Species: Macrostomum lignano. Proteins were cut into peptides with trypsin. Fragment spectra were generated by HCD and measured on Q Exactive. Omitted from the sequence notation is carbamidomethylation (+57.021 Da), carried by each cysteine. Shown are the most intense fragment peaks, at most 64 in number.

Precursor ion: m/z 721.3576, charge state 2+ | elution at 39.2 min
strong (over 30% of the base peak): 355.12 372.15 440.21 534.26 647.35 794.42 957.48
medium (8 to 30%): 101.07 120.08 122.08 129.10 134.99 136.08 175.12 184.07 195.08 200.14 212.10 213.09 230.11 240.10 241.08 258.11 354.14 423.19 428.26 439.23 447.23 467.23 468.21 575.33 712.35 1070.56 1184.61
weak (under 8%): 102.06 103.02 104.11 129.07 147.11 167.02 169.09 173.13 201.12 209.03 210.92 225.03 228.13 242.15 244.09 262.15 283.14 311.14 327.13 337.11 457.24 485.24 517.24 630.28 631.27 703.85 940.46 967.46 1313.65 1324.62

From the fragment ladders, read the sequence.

Taking the precursor at m/z 721.3576 with its charge of 2+, we get a neutral mass of 1440.701 Da.

y ions in order from the C-terminus, measured from water plus a proton (19.018):
y1 175.12: +156.10 = R
y2 262.15: +87.03 = S
y4 447.23: +185.08 = a mass that would fit A + N, or G + Q
y5 534.26: +87.03 = S
y6 647.35: +113.09 = L/I
y7 794.42: +147.07 = F
y8 957.48: +163.06 = Y
y9 1070.56: +113.08 = L/I
y10 1184.61: +114.05 = N
y11 1313.65: +129.04 = E
How far from the last y ion to MH+? 128.06 = Q

Stepping through the b ions from the N-terminus, beginning from a proton (1.007):
b2 258.11: +257.10 = a mass that would fit A + W, or C(+57.02) + P, or E + Q
b3 372.15: +114.04 = N
b4 485.24: +113.09 = L/I

From these steps alone: QENLYFLS[185.08]SR. Each L may be isoleucine.

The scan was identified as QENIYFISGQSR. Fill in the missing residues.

The gap of 185.08 is GQ, calculated 185.080.
Calculated mass 1440.700 Da; observed 1440.701 Da.

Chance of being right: 99%
What each peak is: 175.12: y1 +R, 262.15: y2 +S, 447.23: y4 +GQ, 534.26: y5 +S, 647.35: y6 +I, 794.42: y7 +F, 957.48: y8 +Y, 1070.56: y9 +I, 1184.61: y10 +N, 1313.65: y11 +E, 258.11: b2 +QE, 372.15: b3 +N, 485.24: b4 +I, 517.24: y5-17, 940.46: y8-17, 240.10: b2-18, 241.08: b2-17, 354.14: b3-18, 355.12: b3-17, 467.23: b4-18, 468.21: b4-17, 631.27: b5-17, 101.07: a1, 230.11: a2, 457.24: a4, 712.35: precursor-18^2, 173.13: internal IS-28, 200.14: internal NI-28, 201.12: internal IS, 228.13: internal NI, 244.09: internal EN, 283.14: internal YF-28, 311.14: internal YF, 102.06: imm. E, 120.08: imm. F, 136.08: imm. Y